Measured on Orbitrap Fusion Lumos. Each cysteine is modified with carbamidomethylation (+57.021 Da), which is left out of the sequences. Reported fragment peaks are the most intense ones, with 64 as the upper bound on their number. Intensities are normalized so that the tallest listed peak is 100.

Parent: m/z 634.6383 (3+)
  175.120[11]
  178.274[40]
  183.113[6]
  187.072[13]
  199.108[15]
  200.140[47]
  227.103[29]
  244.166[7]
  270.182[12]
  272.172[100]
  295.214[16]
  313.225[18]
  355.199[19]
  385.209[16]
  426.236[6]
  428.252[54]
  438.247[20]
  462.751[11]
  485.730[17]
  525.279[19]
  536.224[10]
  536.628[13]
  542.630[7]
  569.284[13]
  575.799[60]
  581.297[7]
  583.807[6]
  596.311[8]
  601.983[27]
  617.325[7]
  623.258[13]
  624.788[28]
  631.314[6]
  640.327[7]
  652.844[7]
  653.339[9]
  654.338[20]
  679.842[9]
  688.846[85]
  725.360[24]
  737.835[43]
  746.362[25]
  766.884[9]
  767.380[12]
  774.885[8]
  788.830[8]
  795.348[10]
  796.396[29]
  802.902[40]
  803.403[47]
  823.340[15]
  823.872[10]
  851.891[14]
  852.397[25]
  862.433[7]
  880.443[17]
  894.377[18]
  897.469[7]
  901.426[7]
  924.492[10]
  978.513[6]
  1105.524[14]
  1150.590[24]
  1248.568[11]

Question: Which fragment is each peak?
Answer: y1 (175.120), y2 (272.172), y4 (536.224), y5 (623.258), y7 (823.340), y8 (894.377), y11 (1248.568), y11(2+) (624.788), y13(2+) (737.835), y14(2+) (795.348), y15(2+) (851.891), b2 (200.140), b3 (313.225), b4 (428.252), b8 (880.443), b12(2+) (640.327), y4-98 (438.247), y5-98 (525.279), y7-98 (725.360), y8-98 (796.396), y9-98 (924.492), y9-98(2+) (462.751), y13-98(2+) (688.846), y14-98(2+) (746.362), y15-98(2+) (802.902), b2-17 (183.113), b3-18 (295.214), b8-18 (862.433), b15-98(2+) (766.884), parent-98(3+) (601.983), int(PE-28) (199.108), int(PE) (227.103), int(PEK) (355.199), int(PEKA) (426.236), int(PEPEK) (581.297), b15-98(2+) isotope (767.380), y15-98(2+) isotope (803.403), y15(2+) isotope (852.397)

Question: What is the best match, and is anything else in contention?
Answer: AKLDPEPEKAAESPS[+79.9663]PR
Chance of being right: 95%
Not ruled out: none found

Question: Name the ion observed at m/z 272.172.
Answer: Peak at m/z 272.172, assigned y2: the last 2 residues (PR), charge 1+.